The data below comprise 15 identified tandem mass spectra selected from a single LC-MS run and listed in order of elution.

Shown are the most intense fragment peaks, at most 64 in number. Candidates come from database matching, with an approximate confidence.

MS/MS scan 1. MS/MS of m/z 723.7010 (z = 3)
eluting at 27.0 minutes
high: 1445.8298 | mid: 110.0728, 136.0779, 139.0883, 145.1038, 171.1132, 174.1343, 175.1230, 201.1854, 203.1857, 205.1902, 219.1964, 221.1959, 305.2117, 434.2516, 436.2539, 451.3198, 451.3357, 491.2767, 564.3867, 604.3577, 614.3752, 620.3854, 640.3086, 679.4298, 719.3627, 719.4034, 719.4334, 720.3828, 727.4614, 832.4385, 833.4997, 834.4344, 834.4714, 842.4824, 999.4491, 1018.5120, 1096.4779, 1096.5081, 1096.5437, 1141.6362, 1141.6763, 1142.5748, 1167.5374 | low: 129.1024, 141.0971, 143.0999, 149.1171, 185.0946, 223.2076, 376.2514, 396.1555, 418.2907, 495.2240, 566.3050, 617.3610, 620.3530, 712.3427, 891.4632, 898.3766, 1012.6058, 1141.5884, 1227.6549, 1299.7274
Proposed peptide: (itraq8)-MLAVDPAAPTEEEHAQR [90%]
Calculated mass: 2168.0839 Da; Error: -1.2 ppm; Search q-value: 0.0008; Taxon: Felis catus
Identified fragments: imm H (110.0728), tag ion (305.2117), b1 (436.2539), b3 (620.3854), y5 (640.3086), b4 (719.4334), b5 (834.4714), y8 (999.4491), y9 (1096.5081), y10 (1167.5374)

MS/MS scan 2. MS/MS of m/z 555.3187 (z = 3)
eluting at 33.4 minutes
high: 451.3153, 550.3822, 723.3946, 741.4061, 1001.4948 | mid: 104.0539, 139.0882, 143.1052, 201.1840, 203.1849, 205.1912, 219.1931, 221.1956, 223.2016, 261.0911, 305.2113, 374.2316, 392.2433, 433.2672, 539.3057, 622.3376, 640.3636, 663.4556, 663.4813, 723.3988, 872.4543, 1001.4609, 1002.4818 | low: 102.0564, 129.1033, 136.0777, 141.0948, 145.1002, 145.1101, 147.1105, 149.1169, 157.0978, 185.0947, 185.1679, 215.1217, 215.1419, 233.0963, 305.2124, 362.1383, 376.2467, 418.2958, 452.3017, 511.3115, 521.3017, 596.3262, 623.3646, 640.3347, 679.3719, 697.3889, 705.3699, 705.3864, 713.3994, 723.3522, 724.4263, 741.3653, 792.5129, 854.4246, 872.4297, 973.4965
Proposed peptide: (itraq8)-SFTTMELVK(itraq8) [99%]
Calculated mass: 1662.9476 Da; Error: -8.0 ppm; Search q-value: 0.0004; Taxon: Felis catus
Identified fragments: imm E (102.0564), imm M (104.0539), internal TM (233.0963), internal ME (261.0911), tag ion (305.2124), internal TME (362.1383), b1 (392.2433), y1 (451.3153), a2 (511.3115), b2-H2O (521.3017), b2 (539.3057), y2 (550.3822), b3 (640.3636), y3 (663.4813), b4-H2O (723.3988), b4 (741.4061), y4 (792.5129), b5-H2O (854.4246), b5 (872.4543), a6 (973.4965), b6 (1001.4948)

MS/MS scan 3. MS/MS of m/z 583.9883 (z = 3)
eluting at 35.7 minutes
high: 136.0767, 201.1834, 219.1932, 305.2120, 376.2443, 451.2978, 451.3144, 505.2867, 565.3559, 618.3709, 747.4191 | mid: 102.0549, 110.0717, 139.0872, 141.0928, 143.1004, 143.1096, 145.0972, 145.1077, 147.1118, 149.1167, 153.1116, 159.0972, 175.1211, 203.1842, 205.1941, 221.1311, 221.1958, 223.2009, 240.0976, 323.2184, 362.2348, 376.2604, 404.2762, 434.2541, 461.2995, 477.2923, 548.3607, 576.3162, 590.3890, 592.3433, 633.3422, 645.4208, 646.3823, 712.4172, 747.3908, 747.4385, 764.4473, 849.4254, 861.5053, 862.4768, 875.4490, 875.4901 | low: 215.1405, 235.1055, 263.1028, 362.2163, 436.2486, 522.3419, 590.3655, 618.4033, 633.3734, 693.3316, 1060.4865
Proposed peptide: (itraq8)-AELEQYFNK(itraq8) [99%]
Calculated mass: 1748.9559 Da; Error: -7.3 ppm; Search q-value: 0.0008; Taxon: Felis catus
Identified fragments: imm E (102.0549), imm Y (136.0767), tag ion (305.2120), b1 (376.2443), y1 (451.3144), a2 (477.2923), b2 (505.2867), y2 (565.3559), a3 (590.3890), b3 (618.3709), y3 (712.4172), b4 (747.4191), b5 (875.4901)

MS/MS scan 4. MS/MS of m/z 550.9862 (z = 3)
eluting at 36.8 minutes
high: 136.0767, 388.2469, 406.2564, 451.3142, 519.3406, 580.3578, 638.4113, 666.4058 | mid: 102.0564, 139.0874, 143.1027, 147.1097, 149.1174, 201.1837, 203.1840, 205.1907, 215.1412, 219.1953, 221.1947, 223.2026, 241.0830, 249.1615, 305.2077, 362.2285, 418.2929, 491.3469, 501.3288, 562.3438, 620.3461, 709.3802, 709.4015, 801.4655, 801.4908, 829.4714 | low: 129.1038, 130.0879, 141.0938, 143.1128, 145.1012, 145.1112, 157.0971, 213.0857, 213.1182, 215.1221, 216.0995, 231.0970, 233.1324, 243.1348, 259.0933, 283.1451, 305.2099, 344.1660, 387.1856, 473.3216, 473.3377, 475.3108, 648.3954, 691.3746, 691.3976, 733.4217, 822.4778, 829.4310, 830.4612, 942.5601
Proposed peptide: (itraq8)-TLFYLEEK(itraq8) [99%]
Calculated mass: 1649.9490 Da; Error: -7.4 ppm; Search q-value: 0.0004; Taxon: Felis catus
Identified fragments: imm Y (136.0767), tag ion (305.2099), b1 (406.2564), y1 (451.3142), a2 (491.3469), b2-H2O (501.3288), b2 (519.3406), y2-H2O (562.3438), y2 (580.3578), a3 (638.4113), b3-H2O (648.3954), b3 (666.4058), y3-H2O (691.3976), y3 (709.4015), y4 (822.4778), b4 (829.4714), b5 (942.5601)

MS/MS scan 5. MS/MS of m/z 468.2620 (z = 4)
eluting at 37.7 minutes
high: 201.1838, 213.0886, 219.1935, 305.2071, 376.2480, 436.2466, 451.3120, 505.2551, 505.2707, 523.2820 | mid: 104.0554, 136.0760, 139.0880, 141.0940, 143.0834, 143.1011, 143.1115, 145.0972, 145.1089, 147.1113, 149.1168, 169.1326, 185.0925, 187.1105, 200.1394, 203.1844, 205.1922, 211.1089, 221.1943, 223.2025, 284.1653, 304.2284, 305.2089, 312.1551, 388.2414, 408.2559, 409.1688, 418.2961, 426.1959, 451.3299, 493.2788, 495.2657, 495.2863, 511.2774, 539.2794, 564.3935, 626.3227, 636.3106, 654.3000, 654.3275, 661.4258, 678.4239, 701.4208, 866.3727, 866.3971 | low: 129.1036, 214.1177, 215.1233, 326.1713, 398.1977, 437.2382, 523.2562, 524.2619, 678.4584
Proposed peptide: (itraq8)-MSMPDVNLNLK(itraq8) [99%]
Calculated mass: 1869.0313 Da; Error: -6.6 ppm; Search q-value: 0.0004; Taxon: Felis catus
Identified fragments: imm M (104.0554), tag ion (305.2089), internal PDV (312.1551), a1 (408.2559), internal PDVN (426.1959), b1 (436.2466), y1 (451.3120), a2 (495.2863), b2-H2O (505.2707), b2 (523.2820), internal PDVNL (539.2794), y2 (564.3935), a3 (626.3227), b3-H2O (636.3106), b3 (654.3275), y3-NH3 (661.4258), y3 (678.4584), b5 (866.3971)

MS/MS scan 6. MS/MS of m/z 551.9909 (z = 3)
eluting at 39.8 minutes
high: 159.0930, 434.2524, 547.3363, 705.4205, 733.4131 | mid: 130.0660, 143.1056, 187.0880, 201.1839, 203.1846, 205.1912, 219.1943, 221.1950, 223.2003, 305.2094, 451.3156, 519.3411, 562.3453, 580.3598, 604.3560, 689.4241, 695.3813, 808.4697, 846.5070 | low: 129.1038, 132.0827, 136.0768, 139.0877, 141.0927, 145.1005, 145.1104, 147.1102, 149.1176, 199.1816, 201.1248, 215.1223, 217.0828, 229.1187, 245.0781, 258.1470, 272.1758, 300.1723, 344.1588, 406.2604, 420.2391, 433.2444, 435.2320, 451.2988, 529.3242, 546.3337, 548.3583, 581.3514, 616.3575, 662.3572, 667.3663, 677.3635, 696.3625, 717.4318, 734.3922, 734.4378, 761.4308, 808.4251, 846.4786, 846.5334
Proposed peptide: (itraq8)-ELWIIDEK(itraq8) [99%]
Calculated mass: 1652.9599 Da; Error: -5.4 ppm; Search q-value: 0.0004; Taxon: Felis catus
Identified fragments: imm W (159.0930), internal ID (229.1187), tag ion (305.2094), a1 (406.2604), b1 (434.2524), y1 (451.3156), a2 (519.3411), b2-H2O (529.3242), b2 (547.3363), y2-H2O (562.3453), y2 (580.3598), y3-H2O (677.3635), y3 (695.3813), a3 (705.4205), b3 (733.4131), y4 (808.4697), b4 (846.5070)

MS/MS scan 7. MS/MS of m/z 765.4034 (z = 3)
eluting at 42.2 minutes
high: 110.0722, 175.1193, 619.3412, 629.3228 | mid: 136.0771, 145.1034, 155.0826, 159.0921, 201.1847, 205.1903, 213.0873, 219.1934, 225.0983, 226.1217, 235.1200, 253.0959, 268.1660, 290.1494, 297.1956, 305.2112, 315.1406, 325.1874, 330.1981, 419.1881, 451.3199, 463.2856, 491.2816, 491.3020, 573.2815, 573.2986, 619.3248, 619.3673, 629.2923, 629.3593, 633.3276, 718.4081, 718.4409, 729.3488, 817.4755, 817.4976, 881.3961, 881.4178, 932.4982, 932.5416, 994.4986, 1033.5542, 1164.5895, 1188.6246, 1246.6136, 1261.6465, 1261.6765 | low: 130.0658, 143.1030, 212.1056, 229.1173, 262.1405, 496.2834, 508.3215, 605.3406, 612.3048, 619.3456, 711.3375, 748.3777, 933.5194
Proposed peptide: (itraq8)-WQVVDTPGILDHPLEDR [99%]
Calculated mass: 2293.2009 Da; Error: -5.5 ppm; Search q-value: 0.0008; Taxon: Felis catus
Identified fragments: imm H (110.0722), imm W (159.0921), y1 (175.1193), internal PGI (268.1660), y2 (290.1494), tag ion (305.2112), y3 (419.1881), y5-NH3 (612.3048), b2 (619.3456), y5 (629.3228), b3 (718.4081), y6-H2O (748.3777), b4 (817.4976), y7 (881.4178), b5 (932.4982), y8 (994.4986), b6 (1033.5542), y10 (1164.5895), y11 (1261.6465)

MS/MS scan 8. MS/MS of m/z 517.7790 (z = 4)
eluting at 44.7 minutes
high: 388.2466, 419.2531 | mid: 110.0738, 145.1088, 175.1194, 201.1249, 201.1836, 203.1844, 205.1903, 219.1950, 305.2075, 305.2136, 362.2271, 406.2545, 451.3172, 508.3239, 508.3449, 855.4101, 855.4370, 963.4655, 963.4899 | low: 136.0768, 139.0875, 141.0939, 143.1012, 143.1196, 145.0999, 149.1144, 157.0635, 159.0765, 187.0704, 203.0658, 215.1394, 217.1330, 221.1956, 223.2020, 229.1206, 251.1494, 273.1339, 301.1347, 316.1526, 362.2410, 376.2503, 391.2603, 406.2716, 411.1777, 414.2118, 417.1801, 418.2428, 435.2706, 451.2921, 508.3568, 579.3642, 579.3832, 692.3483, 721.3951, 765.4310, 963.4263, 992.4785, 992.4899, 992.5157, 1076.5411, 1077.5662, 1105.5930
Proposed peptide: (itraq8)-TISDLELHYQEFIR [99%]
Calculated mass: 2067.0944 Da; Error: -3.6 ppm; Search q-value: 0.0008; Taxon: Felis catus
Identified fragments: imm H (110.0738), imm Y (136.0768), y1 (175.1194), tag ion (305.2136), b1 (406.2545), y3-NH3 (418.2428), y3 (435.2706), b4 (721.3951), y6 (855.4370), y7 (992.4899), y8 (1105.5930)

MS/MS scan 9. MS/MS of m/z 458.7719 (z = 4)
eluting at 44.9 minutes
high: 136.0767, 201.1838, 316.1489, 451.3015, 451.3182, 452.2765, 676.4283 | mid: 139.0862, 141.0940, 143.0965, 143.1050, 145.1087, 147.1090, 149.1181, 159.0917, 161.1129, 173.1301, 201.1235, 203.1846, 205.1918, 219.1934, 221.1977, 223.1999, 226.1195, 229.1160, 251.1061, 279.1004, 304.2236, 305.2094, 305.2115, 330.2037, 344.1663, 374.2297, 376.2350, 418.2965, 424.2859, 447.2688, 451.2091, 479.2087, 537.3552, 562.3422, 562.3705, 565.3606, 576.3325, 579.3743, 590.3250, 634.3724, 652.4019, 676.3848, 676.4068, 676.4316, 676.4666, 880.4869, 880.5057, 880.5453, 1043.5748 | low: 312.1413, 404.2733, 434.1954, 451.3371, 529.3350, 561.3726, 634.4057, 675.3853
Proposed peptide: (itraq8)-FLSLDYIPQK(itraq8) [99%]
Calculated mass: 1831.0705 Da; Error: -6.5 ppm; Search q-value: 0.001; Taxon: Felis catus
Identified fragments: imm Y (136.0767), tag ion (305.2115), internal SLD (316.1489), y3-NH3^2 (330.2037), a1 (424.2859), y1 (451.3182), b1 (452.2765), y2-NH3 (562.3422), b2 (565.3606), y2 (579.3743), y8^2 (634.3724), b3 (652.4019), y3 (676.4283), b5 (880.5057), b6 (1043.5748)

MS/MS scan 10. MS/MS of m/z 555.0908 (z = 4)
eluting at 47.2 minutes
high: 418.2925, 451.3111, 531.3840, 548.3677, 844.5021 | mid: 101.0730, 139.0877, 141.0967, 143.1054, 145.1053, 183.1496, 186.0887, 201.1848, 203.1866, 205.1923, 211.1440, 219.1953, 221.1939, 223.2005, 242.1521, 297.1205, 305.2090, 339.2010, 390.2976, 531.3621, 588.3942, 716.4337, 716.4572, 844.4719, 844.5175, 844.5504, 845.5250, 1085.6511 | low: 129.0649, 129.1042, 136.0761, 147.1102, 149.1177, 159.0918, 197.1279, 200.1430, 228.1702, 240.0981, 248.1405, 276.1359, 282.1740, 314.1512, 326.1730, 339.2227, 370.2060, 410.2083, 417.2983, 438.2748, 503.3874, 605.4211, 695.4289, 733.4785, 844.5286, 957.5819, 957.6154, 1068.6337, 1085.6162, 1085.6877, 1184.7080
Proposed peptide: (itraq8)-LLGQQIQVPIQFPK(itraq8) [99%]
Calculated mass: 2216.3506 Da; Error: -7.4 ppm; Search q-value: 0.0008; Taxon: Felis catus
Identified fragments: internal VP (197.1279), internal PI (211.1440), tag ion (305.2090), internal PIQ (339.2010), internal QQI (370.2060), a1 (390.2976), b1 (418.2925), y1 (451.3111), a2 (503.3874), b2 (531.3840), y2 (548.3677), b3 (588.3942), y3 (695.4289), b4 (716.4572), b5 (844.5175), b6 (957.6154), b7-NH3 (1068.6337), b7 (1085.6511), b8 (1184.7080)

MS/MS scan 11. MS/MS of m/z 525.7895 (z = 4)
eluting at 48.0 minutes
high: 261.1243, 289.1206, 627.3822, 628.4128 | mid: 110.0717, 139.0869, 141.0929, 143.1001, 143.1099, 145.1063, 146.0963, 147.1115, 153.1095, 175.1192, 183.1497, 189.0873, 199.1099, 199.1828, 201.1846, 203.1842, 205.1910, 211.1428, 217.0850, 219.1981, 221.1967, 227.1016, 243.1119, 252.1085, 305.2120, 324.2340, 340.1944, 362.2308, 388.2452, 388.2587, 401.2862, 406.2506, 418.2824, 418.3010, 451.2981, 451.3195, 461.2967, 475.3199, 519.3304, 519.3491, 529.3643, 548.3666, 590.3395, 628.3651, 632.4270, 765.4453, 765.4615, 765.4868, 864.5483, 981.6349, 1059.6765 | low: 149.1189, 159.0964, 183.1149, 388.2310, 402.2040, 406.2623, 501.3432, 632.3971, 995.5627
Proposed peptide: (itraq8)-LGDLSEADMVHNLLIR [99%]
Calculated mass: 2099.1352 Da; Error: -3.0 ppm; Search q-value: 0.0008; Taxon: Felis catus
Identified fragments: imm H (110.0717), y1 (175.1192), tag ion (305.2120), y3 (401.2862), b1 (418.3010), b2 (475.3199), b3 (590.3395), y5 (628.4128), y6 (765.4615), y7 (864.5483), y8 (995.5627)

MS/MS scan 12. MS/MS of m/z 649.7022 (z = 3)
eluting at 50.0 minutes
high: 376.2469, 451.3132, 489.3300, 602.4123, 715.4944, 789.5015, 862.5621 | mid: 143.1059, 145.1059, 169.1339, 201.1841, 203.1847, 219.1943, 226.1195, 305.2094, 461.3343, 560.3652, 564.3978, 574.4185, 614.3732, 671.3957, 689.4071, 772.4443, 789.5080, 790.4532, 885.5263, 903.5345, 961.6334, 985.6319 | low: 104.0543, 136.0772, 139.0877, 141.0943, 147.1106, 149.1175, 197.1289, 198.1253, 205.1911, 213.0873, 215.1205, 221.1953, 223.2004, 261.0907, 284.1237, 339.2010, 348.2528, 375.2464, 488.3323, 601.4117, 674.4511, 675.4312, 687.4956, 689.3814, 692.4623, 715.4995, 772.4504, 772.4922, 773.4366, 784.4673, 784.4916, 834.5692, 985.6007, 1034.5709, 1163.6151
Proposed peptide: (itraq8)-ALAETLMELGYK(itraq8) [99%]
Calculated mass: 1946.1008 Da; Error: -8.2 ppm; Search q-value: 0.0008; Taxon: Felis catus
Identified fragments: tag ion (305.2094), a1 (348.2528), b1 (376.2469), y1 (451.3132), a2 (461.3343), b2 (489.3300), b3 (560.3652), y2 (614.3732), y3 (671.3957), b4 (689.4071), b5-H2O (772.4443), b5 (790.4532), b6-H2O (885.5263), b6 (903.5345), b7 (1034.5709), b8 (1163.6151)

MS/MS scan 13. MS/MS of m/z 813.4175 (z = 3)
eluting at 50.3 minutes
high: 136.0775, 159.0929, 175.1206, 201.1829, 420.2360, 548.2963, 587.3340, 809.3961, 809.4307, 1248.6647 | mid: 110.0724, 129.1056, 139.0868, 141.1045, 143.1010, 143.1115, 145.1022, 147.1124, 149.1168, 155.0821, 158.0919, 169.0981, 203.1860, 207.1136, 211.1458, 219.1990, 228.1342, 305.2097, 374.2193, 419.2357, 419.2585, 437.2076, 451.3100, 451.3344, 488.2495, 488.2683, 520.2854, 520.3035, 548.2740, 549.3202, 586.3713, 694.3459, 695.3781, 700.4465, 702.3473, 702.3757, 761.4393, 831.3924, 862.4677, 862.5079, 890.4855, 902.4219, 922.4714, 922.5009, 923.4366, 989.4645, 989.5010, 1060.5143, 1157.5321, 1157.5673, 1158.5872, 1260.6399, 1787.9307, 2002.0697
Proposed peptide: (itraq8)-NTLQEANDILSNLRDFDR [90%]
Calculated mass: 2437.2504 Da; Error: -8.1 ppm; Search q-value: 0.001; Taxon: Felis catus
Identified fragments: y1-NH3 (158.0919), y1 (175.1206), tag ion (305.2097), b1 (419.2585), y3 (437.2076), b2 (520.3035), b4 (761.4393), b5 (890.4855), y10 (1248.6647), b15 (2002.0697)

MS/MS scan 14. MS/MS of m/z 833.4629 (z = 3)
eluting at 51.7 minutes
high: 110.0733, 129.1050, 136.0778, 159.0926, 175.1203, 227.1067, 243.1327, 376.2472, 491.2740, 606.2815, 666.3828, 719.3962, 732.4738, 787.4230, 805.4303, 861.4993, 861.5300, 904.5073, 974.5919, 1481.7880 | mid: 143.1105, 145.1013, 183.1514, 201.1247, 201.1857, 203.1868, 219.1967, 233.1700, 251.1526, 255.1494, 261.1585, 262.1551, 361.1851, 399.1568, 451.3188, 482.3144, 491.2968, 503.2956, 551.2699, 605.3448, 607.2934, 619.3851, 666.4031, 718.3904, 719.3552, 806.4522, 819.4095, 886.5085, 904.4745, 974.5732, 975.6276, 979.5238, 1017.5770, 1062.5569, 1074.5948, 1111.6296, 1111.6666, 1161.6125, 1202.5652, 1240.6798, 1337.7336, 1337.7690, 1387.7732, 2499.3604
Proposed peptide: (itraq8)-ADLNSVLGSPEHLELFLLAR [99%]
Calculated mass: 2497.3847 Da; Error: -7.1 ppm; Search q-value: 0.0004; Taxon: Felis catus
Identified fragments: imm H (110.0733), y1 (175.1203), internal LE (243.1327), internal LF (261.1585), b1 (376.2472), b2 (491.2740), internal PEHLE (606.2815), y5 (619.3851), b4 (718.3904), y6 (732.4738), b5-H2O (787.4230), b5 (805.4303), y7 (861.5300), b6-H2O (886.5085), b6 (904.5073), y8 (974.5919), b7 (1017.5770), b8 (1074.5948), y9 (1111.6666), b9 (1161.6125), b10-H2O (1240.6798), y11 (1337.7690), y13 (1481.7880)

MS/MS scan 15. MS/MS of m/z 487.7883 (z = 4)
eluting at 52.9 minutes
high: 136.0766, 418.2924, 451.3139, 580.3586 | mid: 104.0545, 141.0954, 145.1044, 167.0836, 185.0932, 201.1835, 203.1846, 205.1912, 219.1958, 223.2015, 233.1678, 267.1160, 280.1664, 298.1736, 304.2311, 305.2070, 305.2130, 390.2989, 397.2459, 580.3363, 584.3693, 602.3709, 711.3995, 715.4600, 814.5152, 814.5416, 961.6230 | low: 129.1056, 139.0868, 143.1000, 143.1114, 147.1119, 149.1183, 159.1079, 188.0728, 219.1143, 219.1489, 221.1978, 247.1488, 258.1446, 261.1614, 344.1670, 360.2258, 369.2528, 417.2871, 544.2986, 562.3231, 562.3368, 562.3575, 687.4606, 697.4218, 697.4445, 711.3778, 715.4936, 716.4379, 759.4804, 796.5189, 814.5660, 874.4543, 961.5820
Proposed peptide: (itraq8)-LPSLVFLYMEK(itraq8) [99%]
Calculated mass: 1947.1365 Da; Error: -6.3 ppm; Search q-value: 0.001; Taxon: Felis catus
Identified fragments: imm M (104.0545), imm Y (136.0766), internal PSL (298.1736), internal LVF (360.2258), a1 (390.2989), b1 (418.2924), y1 (451.3139), y2-H2O (562.3575), y2 (580.3586), b3-H2O (584.3693), b3 (602.3709), a4 (687.4606), b4-H2O (697.4445), y3 (711.3995), b4 (715.4600), b5-H2O (796.5189), b5 (814.5416), y4 (874.4543), b6 (961.5820)

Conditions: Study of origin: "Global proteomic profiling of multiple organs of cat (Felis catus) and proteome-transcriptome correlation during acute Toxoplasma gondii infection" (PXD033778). Species: Felis catus. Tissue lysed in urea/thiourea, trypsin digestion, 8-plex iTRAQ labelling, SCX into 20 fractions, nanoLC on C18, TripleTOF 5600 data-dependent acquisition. The sample: time: 7 days post-infection. The protease here was trypsin. Data were collected on TripleTOF 5600.